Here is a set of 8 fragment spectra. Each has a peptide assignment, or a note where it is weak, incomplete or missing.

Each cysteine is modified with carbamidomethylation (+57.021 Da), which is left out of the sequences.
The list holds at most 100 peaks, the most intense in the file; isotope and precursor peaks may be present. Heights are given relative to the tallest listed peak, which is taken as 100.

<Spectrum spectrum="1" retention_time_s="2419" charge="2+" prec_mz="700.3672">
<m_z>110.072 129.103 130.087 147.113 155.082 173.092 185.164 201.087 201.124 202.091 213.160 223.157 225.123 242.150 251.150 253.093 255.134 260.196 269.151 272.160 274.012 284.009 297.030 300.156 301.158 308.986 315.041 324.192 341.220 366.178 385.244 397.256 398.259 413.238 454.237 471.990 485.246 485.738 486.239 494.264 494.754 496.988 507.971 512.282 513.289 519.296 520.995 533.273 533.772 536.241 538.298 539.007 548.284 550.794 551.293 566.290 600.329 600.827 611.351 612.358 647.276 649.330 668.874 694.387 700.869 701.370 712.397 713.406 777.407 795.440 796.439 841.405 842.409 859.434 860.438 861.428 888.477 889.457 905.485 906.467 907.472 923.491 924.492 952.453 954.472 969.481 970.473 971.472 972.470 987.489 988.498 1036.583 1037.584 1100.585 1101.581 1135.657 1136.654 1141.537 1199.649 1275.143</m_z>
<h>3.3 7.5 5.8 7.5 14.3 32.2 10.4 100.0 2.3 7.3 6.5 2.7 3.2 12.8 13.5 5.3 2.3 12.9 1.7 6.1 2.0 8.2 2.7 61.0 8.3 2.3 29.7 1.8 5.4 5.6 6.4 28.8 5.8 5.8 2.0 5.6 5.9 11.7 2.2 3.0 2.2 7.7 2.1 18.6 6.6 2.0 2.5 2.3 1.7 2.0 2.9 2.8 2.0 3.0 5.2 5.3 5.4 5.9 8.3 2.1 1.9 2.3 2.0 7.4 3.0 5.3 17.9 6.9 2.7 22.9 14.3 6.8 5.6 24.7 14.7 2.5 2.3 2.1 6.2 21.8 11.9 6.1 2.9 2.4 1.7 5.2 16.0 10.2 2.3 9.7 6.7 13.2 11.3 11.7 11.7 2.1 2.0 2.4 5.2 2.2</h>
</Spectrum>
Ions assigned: [(147.113, "y1 +K"), (260.196, "y2 +L"), (397.256, "y3 +H"), (512.282, "y4 +D"), (611.351, "y5 +V"), (712.397, "y6 +T"), (859.434, "y7 +M(+15.99)"), (987.489, "y8 +Q"), (1100.585, "y9 +L"), (550.794, "y9++"), (1199.649, "y10 +V"), (600.329, "y10++"), (201.087, "b2 +AE"), (300.156, "b3 +V"), (413.238, "b4 +L"), (129.103, "y1-H2O"), (130.087, "y1-NH3"), (694.387, "y6-H2O"), (795.440, "y7-CH4SO"), (923.491, "y8-CH4SO"), (969.481, "y8-H2O"), (970.473, "y8-NH3"), (485.246, "y8-H2O++"), (485.738, "y8-NH3++"), (1036.583, "y9-CH4SO"), (173.092, "a2"), (272.160, "a3"), (385.244, "a4"), (185.164, "internal VL-CO"), (201.124, "internal TV"), (213.160, "internal VL"), (223.157, "internal HL-CO"), (242.150, "internal LQ"), (251.150, "internal HL"), (253.093, "internal DH"), (341.220, "internal VLQ"), (366.178, "internal DHL"), (110.072, "immonium H"), (202.091, "b2 iso1"), (301.158, "b3 iso1"), (398.259, "y3 iso1"), (486.239, "y8-NH3++ iso1"), (513.289, "y4 iso1"), (600.827, "y10++ iso1"), (612.358, "y5 iso1"), (713.406, "y6 iso1"), (796.439, "y7-CH4SO iso1"), (860.438, "y7 iso1"), (924.492, "y8-CH4SO iso1"), (971.472, "y8-NH3 iso1"), (972.470, "y8-NH3 iso2"), (988.498, "y8 iso1"), (1037.584, "y9-CH4SO iso1"), (1101.581, "y9 iso1")]
Candidate: AEVLQM(+15.99)TVDHLK (secure, 99%)
Share of listed intensity explained: 76%
Cleavages seen: 10 of 11
Order taken from the database: A1-E2

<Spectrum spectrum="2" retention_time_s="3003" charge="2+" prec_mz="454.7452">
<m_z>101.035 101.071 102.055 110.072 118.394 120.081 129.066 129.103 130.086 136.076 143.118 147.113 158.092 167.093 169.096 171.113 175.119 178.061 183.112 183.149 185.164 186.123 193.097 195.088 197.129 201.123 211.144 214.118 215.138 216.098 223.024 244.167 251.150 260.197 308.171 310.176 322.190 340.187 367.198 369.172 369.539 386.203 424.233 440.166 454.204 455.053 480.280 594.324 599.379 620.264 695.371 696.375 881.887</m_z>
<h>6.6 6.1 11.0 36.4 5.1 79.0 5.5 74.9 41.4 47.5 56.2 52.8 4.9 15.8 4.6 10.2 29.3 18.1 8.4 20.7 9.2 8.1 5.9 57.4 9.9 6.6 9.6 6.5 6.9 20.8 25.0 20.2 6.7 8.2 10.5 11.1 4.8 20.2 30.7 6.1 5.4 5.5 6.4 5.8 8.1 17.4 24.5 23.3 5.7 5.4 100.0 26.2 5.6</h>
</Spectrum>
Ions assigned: [(147.113, "y1 +K"), (310.176, "y2 +Y"), (367.198, "y3 +G"), (480.280, "y4 +L"), (594.324, "y5 +N"), (695.371, "y6 +T"), (101.035, "b1 +(+43.01)-G"), (214.118, "b2 +I"), (129.103, "y1-H2O"), (130.086, "y1-NH3"), (186.123, "a2"), (386.203, "internal TNLG"), (136.076, "immonium Y"), (696.375, "y6 iso1")]
Candidate: (+43.01)-GITNLGYK (secure, 99%)
Share of listed intensity explained: 43%
Cleavages seen: 7 of 7
Order taken from the database: none

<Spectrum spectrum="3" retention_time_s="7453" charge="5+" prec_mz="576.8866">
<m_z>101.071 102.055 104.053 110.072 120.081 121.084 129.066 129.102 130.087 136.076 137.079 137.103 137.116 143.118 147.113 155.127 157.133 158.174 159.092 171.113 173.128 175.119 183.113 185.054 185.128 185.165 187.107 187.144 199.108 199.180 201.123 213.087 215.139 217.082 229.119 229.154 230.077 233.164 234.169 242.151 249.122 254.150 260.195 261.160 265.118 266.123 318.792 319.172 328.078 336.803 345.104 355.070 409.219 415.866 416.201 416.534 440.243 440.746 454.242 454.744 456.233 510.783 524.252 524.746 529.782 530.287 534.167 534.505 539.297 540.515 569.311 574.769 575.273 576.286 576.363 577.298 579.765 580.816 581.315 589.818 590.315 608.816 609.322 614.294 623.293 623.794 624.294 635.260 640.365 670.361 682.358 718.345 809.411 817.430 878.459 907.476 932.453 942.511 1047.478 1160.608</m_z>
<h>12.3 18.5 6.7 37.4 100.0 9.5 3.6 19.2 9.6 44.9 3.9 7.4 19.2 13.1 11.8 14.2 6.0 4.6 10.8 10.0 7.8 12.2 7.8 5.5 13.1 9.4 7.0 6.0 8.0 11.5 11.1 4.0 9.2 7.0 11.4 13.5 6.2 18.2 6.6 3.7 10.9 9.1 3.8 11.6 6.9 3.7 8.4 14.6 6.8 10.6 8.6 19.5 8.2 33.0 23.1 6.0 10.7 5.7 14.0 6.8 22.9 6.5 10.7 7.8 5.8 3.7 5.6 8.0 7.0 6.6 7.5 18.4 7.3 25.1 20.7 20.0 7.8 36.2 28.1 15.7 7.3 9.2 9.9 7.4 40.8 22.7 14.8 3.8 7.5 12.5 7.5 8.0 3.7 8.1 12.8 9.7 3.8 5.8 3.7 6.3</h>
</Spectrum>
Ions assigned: [(175.119, "y1 +R"), (319.172, "y3 +SG"), (456.233, "y4 +H"), (569.311, "y5 +L"), (670.361, "y6 +T"), (817.430, "y7 +F"), (409.219, "y7++"), (932.453, "y8 +D"), (1047.478, "y9 +D"), (524.252, "y9++"), (574.769, "y10++ +T"), (623.293, "y11++ +P"), (415.866, "y11+++"), (261.160, "b2 +FL"), (907.476, "b8"), (454.242, "b8++"), (510.783, "b9++ +L"), (539.297, "b10++ +G"), (589.818, "b11++ +T"), (614.294, "y11-H2O++"), (1160.608, "b11-H2O"), (580.816, "b11-H2O++"), (809.411, "b15-NH3++"), (233.164, "a2"), (143.118, "internal GL-CO"), (171.113, "internal GL"), (187.144, "internal LT-CO"), (199.108, "internal PT"), (213.087, "internal DP"), (215.139, "internal LT"), (217.082, "internal TD"), (230.077, "internal ND"), (249.122, "internal FT"), (110.072, "immonium H"), (120.081, "immonium F"), (121.084, "immonium F iso1"), (234.169, "a2 iso1"), (416.201, "y11+++ iso1"), (416.534, "y11+++ iso2"), (454.744, "b8++ iso1"), (575.273, "y10++ iso1"), (581.315, "b11-H2O++ iso1"), (590.315, "b11++ iso1"), (623.794, "y11++ iso1"), (624.294, "y11++ iso2")]
Candidate: FLTHTHGLLGTLNNDPTDDFTLHSGR as its M+1 isotope (uncertain, 50%); FLTHTHGLLGTLNN(+0.98)DPTDDFTLHSGR (outside chance, 20%); FLTHTHGLLGTLN(+0.98)NDPTDDFTLHSGR (outside chance, 20%)

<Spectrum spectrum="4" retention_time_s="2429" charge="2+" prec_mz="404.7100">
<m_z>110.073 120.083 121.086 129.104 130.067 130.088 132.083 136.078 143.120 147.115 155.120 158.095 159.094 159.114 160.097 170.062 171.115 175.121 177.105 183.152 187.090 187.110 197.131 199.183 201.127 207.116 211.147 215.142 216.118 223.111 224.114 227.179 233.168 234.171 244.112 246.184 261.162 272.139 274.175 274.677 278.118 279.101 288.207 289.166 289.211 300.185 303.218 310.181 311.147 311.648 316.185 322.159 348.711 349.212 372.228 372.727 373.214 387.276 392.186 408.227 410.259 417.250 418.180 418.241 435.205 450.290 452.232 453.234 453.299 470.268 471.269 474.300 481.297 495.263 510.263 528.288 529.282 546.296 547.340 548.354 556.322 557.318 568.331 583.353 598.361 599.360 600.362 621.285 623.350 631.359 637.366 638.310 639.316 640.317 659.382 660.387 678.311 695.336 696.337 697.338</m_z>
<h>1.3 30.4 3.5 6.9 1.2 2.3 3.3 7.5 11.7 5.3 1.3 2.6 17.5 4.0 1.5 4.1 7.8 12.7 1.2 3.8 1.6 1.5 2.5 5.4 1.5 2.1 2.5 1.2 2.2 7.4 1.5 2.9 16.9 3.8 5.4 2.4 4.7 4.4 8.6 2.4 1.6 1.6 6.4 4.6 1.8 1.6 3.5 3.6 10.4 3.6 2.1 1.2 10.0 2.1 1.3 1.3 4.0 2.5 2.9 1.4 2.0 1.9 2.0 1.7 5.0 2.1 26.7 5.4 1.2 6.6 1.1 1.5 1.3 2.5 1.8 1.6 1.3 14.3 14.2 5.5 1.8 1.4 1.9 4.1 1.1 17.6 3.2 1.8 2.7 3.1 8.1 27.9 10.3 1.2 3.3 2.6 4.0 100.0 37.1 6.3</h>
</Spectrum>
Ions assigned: [(175.121, "y1 +R"), (289.166, "y2 +N"), (452.232, "y3 +Y"), (638.310, "y4 +W"), (695.336, "y5 +G"), (171.115, "b2 +IG"), (158.095, "y1-NH3"), (272.139, "y2-NH3"), (435.205, "y3-NH3"), (621.285, "y4-NH3"), (311.147, "y4-NH3++"), (678.311, "y5-NH3"), (143.120, "a2"), (216.118, "internal GW-CO"), (244.112, "internal GW"), (278.118, "internal YN"), (136.078, "immonium Y"), (159.094, "immonium W"), (160.097, "immonium W iso1"), (311.648, "y4-NH3++ iso1"), (453.234, "y3 iso1"), (639.316, "y4 iso1"), (640.317, "y4 iso2"), (696.337, "y5 iso1"), (697.338, "y5 iso2")]
Candidate: IGWYNR (secure, 99%)
Share of listed intensity explained: 52%
Cleavages seen: 5 of 5
Order taken from the database: none

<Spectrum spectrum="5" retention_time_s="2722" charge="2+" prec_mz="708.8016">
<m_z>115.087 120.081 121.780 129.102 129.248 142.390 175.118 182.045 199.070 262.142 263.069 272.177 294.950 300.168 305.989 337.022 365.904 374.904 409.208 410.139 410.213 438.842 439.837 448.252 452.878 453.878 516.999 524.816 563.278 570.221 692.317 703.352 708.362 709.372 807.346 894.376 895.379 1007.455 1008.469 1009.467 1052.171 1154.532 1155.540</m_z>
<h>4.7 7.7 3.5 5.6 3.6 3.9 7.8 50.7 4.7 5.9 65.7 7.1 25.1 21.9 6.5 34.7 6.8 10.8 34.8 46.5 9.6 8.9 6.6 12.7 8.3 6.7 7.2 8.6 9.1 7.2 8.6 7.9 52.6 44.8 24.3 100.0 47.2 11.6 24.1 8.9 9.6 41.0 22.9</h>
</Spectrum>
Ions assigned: [(175.118, "y1 +R"), (448.252, "y4 +SVS"), (563.278, "y5 +D"), (692.317, "y6 +E"), (807.346, "y7 +D"), (894.376, "y8 +S"), (1007.455, "y9 +L"), (1154.532, "y10 +F"), (263.069, "b2 +DM(+15.99)"), (410.139, "b3 +F"), (199.070, "b2-CH4SO"), (120.081, "immonium F"), (895.379, "y8 iso1"), (1155.540, "y10 iso1")]
Candidate: DM(+15.99)FLSDEDSVSR (secure, 99%)
Share of listed intensity explained: 48%
Cleavages seen: 8 of 11
Order taken from the database: D1-M2, S9-S11

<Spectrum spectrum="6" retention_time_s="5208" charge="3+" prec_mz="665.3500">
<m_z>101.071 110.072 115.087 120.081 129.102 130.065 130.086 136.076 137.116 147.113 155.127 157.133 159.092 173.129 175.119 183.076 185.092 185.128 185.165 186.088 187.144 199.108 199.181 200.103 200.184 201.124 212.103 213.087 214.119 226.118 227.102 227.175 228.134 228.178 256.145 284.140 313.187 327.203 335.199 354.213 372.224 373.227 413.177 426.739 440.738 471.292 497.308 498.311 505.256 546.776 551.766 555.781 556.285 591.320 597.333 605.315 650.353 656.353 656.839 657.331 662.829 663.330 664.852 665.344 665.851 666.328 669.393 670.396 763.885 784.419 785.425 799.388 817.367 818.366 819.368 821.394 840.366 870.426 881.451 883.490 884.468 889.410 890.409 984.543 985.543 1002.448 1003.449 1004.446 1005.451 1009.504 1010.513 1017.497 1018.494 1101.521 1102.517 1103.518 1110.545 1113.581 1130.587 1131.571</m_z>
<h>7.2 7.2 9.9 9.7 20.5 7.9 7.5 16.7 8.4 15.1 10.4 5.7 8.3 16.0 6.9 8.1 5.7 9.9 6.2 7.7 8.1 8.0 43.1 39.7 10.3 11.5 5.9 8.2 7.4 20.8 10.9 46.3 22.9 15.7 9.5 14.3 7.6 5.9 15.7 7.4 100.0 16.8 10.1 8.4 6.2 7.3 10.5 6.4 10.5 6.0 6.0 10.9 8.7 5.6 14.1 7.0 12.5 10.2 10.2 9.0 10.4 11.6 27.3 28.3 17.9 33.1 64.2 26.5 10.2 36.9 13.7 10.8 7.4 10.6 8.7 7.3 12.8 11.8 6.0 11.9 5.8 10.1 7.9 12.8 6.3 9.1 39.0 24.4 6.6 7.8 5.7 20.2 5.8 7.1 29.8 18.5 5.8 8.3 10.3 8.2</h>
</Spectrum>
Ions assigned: [(147.113, "y1 +K"), (372.224, "y3 +PQ"), (471.292, "y4 +V"), (669.393, "y6 +PT"), (335.199, "y6++"), (784.419, "y7 +D"), (883.490, "y8 +V"), (984.543, "y9 +T"), (1113.581, "y10 +E"), (129.102, "b2++ +KK"), (597.333, "b5 +NPE"), (440.738, "b7++ +PW"), (1009.504, "b8 +E"), (505.256, "b8++"), (1110.545, "b9 +T"), (555.781, "b9++"), (605.315, "b10++ +V"), (662.829, "b11++ +D"), (130.086, "y1-NH3"), (354.213, "b3-NH3"), (546.776, "b9-H2O++"), (101.071, "immonium Q"), (159.092, "immonium W"), (373.227, "y3 iso1"), (556.285, "b9++ iso1"), (663.330, "b11++ iso1"), (670.396, "y6 iso1"), (785.425, "y7 iso1"), (985.543, "y9 iso1"), (1010.513, "b8 iso1")]
Candidate: KKNPEPWETVDPTVPQK as its M+1 isotope (probable, 90%)
Share of listed intensity explained: 35%
Cleavages seen: 10 of 16
Order taken from the database: N3-E5, P6-W7, P12-T13, P15-Q16

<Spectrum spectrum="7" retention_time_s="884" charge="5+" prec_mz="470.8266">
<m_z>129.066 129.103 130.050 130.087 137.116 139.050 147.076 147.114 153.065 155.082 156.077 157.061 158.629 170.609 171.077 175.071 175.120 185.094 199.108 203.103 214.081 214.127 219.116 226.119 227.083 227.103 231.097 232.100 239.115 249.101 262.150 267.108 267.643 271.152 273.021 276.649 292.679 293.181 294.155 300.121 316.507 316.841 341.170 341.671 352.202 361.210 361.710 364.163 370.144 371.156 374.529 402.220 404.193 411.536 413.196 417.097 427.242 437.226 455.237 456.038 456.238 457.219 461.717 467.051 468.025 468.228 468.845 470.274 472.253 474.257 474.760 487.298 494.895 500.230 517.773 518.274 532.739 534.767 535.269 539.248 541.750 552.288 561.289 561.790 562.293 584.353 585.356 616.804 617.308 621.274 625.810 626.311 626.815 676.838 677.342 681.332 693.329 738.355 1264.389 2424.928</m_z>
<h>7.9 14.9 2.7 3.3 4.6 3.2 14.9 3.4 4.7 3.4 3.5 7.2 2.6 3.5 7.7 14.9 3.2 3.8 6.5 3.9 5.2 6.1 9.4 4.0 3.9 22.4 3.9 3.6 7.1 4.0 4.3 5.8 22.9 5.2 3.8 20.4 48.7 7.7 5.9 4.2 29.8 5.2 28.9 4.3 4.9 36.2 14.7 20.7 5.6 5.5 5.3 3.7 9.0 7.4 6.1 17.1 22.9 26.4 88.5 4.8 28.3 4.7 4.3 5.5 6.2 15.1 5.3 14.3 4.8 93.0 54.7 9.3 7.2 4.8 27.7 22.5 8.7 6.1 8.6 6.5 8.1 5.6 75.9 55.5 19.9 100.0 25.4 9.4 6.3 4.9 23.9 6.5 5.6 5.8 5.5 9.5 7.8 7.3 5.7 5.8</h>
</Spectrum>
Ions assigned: [(175.120, "y1 +R"), (262.150, "y2 +S"), (487.298, "y4 +PK"), (584.353, "y5 +P"), (292.679, "y5++"), (361.210, "y6++ +H"), (474.257, "y8++ +PE"), (316.507, "y8+++"), (517.773, "y9++ +S"), (561.289, "y10++ +S"), (374.529, "y10+++"), (625.810, "y11++ +E"), (214.127, "b2 +GR"), (271.152, "b3 +G"), (455.237, "b5 +PS"), (552.288, "b6 +P"), (276.649, "b6++"), (681.332, "b7 +E"), (341.170, "b7++"), (738.355, "b8 +G"), (413.196, "b9++ +S"), (500.230, "b11++ +SS"), (352.202, "y6-H2O++"), (616.804, "y11-H2O++"), (437.226, "b5-H2O"), (219.116, "b5-H2O++"), (535.269, "b6-NH3"), (267.643, "b6-H2O++"), (404.193, "b9-H2O++"), (541.750, "b12-H2O++"), (427.242, "a5"), (147.076, "internal SS-CO"), (155.082, "internal GP"), (157.061, "internal SS-H2O"), (175.071, "internal SS"), (185.094, "internal PS"), (199.108, "internal PE-CO"), (203.103, "internal TE-CO"), (227.103, "internal PE"), (231.097, "internal TE"), (239.115, "internal EH-CO"), (249.101, "internal EH-H2O"), (267.108, "internal EH"), (364.163, "internal PEH"), (371.156, "internal SPEG"), (293.181, "y5++ iso1"), (316.841, "y8+++ iso1"), (341.671, "b7++ iso1"), (361.710, "y6++ iso1"), (456.238, "b5 iso1"), (474.760, "y8++ iso1"), (518.274, "y9++ iso1"), (561.790, "y10++ iso1"), (562.293, "y10++ iso2"), (585.356, "y5 iso1"), (617.308, "y11-H2O++ iso1"), (626.311, "y11++ iso1"), (626.815, "y11++ iso2")]
Candidate: GRGPSPEGSSSTESSPEHPPKSR (secure, 99%)
Share of listed intensity explained: 82%
Cleavages seen: 17 of 22
Order taken from the database: G1-R2, P4-S5, P16-E17, P20-K21

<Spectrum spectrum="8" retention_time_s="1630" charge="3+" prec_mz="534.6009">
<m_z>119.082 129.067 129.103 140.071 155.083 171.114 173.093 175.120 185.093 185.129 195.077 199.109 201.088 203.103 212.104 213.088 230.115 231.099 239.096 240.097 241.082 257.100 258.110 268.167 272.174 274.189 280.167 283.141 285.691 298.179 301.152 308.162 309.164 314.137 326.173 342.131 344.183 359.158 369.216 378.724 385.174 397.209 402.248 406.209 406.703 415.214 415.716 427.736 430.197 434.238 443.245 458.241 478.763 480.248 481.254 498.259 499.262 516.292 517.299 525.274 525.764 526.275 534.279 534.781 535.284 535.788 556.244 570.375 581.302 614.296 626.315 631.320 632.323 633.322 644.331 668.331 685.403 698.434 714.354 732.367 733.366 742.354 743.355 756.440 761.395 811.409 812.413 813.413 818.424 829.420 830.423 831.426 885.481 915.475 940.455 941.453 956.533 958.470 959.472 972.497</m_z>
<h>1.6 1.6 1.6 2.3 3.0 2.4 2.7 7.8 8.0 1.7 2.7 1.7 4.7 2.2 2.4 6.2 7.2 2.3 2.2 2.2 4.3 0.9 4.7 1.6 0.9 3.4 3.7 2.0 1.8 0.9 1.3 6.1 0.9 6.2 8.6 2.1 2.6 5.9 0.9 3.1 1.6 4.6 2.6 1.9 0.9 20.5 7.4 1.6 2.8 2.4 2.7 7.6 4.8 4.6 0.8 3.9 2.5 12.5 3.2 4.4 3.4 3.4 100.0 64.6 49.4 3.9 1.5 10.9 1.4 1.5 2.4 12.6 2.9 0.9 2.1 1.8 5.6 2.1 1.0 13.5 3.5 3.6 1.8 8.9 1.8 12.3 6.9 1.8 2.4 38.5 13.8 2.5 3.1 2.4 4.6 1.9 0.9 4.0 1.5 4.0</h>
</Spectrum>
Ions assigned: [(175.120, "y1 +R"), (274.189, "y2 +V"), (402.248, "y3 +Q"), (516.292, "y4 +N"), (631.320, "y5 +D"), (732.367, "y6 +T"), (829.420, "y7 +P"), (958.470, "y8 +E"), (231.099, "b2 +ET"), (344.183, "b3 +L"), (644.331, "b6 +ATQ"), (614.296, "y5-NH3"), (714.354, "y6-H2O"), (811.409, "y7-H2O"), (406.209, "y7-H2O++"), (406.703, "y7-NH3++"), (940.455, "y8-H2O"), (213.088, "b2-H2O"), (326.173, "b3-H2O"), (397.209, "b4-H2O"), (498.259, "b5-H2O"), (626.315, "b6-H2O"), (203.103, "a2"), (155.083, "internal AT-H2O"), (171.114, "internal PT-CO"), (173.093, "internal AT"), (185.129, "internal LA"), (199.109, "internal PT"), (212.104, "internal TQ-H2O"), (230.115, "internal TQ"), (240.097, "internal QE-H2O"), (258.110, "internal QE"), (283.141, "internal ATQ-H2O"), (301.152, "internal ATQ"), (314.137, "internal PTD"), (359.158, "internal TQE"), (430.197, "internal ATQE"), (499.262, "b5-H2O iso1"), (517.299, "y4 iso1"), (632.323, "y5 iso1"), (633.322, "y5 iso2"), (733.366, "y6 iso1"), (812.413, "y7-H2O iso1"), (813.413, "y7-H2O iso2"), (830.423, "y7 iso1"), (831.426, "y7 iso2"), (941.453, "y8-H2O iso1"), (959.472, "y8 iso1")]
Candidate: ETLATQEPTDNQVR (secure, 99%)
Share of listed intensity explained: 38%
Cleavages seen: 10 of 13
Order taken from the database: E1-T2, A4-Q6

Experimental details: The sample comes from Homo sapiens. The protein sample was treated with trypsin for digestion. Fragmentation | HCD.